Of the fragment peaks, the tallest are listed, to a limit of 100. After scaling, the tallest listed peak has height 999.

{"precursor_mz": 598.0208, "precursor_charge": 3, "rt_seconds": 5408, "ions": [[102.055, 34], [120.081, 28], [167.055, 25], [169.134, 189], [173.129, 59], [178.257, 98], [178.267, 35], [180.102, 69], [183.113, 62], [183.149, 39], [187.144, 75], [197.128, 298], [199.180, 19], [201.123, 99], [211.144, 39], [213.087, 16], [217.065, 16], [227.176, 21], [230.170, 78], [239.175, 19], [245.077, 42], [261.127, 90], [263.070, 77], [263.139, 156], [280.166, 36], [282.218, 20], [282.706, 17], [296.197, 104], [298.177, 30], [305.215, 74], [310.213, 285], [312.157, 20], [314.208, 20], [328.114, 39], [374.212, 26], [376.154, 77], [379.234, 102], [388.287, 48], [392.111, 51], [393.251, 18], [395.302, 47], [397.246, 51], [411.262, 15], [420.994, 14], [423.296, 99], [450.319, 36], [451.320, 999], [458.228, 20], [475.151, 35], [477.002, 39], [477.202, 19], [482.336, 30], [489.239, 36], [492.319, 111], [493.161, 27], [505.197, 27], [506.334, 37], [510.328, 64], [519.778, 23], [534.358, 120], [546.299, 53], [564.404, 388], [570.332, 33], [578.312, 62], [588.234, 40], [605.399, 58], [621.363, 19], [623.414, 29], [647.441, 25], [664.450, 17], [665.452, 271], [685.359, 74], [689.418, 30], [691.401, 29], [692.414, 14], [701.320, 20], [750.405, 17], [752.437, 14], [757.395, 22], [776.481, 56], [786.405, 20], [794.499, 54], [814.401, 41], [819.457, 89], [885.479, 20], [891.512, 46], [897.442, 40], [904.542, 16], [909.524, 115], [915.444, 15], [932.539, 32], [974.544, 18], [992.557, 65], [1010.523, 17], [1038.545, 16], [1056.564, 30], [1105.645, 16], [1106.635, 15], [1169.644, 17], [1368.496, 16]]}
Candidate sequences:
1. ISLPVILM(ox)DETLK(tmtpro), 99%
PTMs: oxidation on M8 and a TMTpro tag on K13
Calculated monoisotopic mass: 1791.0388 Da
Share of listed intensity explained: 71%
Cleavages seen: 11 of 12
Protein match: Sarcoplasmic/endoplasmic reticulum calcium ATPase 2 (Atp2a2, O55143)
Position in protein: 972-984
Organism: Mus musculus
Measured neutral mass: 1791.041 Da
Peak assignments:
  102.055 immonium E
  169.134 int(PV-28)
  173.129 a2
  183.113 b2-18
  183.149 int(LP-28)
  197.128 int(PV)
  199.180 int(IL-28)
  201.123 b2
  211.144 int(LP)
  227.176 int(IL)
  245.077 int(DE)
  261.127 int(LM(ox))
  263.070 int(M(ox)D)
  280.166 int(SLP-18)
  282.706 y2^2
  296.197 b3-18
  298.177 int(SLP)
  305.215 cleaved tag
  310.213 int(LPV)
  314.208 b3
  374.212 int(ILM(ox))
  376.154 int(LM(ox)D)
  392.111 int(M(ox)DE)
  393.251 b4-18
  397.246 int(SLPV)
  411.262 b4
  423.296 int(LPVI)
  451.320 y1
  482.336 a5
  489.239 int(ILM(ox)D)
  492.319 b5-18
  493.161 int(M(ox)DET)
  505.197 int(LM(ox)DE)
  510.328 b5
  519.778 y6-18^2
  564.404 y2
  570.332 int(PVILM(ox))
  605.399 b6-18
  623.414 b6
  647.441 y3-18
  665.452 y3
  685.359 int(PVILM(ox)D)
  691.401 y9^2
  776.481 y4-18
  794.499 y4
  891.512 y5-18
  909.524 y5
  992.557 y6-64
  1038.545 y6-18
  1056.564 y6
  1105.645 y7-64
  1169.644 y7

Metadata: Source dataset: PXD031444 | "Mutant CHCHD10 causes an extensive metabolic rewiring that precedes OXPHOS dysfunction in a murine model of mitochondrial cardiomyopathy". Material from Mus musculus was analysed. Proteins were subjected to digestion with trypsin. Which instrument and fragmentation? Orbitrap Fusion Lumos and HCD.